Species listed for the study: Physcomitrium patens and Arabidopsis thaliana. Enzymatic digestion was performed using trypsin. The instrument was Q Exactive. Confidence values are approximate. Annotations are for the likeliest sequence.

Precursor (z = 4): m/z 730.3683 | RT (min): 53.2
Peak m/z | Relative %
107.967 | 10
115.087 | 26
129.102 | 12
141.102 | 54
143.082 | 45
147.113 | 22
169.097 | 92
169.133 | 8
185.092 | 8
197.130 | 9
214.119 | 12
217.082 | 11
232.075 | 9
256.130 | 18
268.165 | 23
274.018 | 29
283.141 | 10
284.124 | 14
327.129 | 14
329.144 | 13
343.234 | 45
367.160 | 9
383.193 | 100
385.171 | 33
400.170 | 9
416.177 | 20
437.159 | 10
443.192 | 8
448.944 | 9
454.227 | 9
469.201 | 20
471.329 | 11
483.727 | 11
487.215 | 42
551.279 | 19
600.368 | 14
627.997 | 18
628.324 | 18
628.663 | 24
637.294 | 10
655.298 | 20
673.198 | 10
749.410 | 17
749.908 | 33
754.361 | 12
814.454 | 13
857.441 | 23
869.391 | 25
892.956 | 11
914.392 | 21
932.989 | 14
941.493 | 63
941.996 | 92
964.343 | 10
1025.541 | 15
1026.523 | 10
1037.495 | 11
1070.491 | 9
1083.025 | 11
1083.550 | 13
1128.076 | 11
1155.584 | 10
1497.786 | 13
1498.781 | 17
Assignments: 383.193 internal PAVD | 941.996 y17++ 13C | 941.493 y17++ | 343.234 y3 | 143.082 b2 | 487.215 b6 | 385.171 internal PASE | 115.087 a2 | 869.391 b10 | 268.165 internal PAV | 857.441 y15++ | 147.113 y1 | 416.177 b5 | 469.201 b6-H2O | 655.298 b8 | 551.279 internal PAVDPA | 627.997 y17+++ | 256.130 internal SAP | 749.410 y13++ | 1498.781 y13 13C | 1025.541 y19++ | 600.368 y5 | 932.989 y17-NH3++ | 284.124 internal DPA | 329.144 b4 | 814.454 y7 | 1497.786 y13 | 754.361 b9 | 129.102 y1-H2O | 214.119 b3 | 471.329 y4 | 1037.495 b12 | 892.956 y16++ | 637.294 b8-H2O
Candidate peptides:
- AAADSAPAVDPAPASEPVEETKVDEKPVK, probability 99%
Precursor error: -4.0 ppm
Intensity explained: 63%
Bond coverage: 17 of 28
Protein match: H15 domain-containing protein (LOC112282747, A9SF83)
Residues: 2-30
Protein's organism: Physcomitrium patens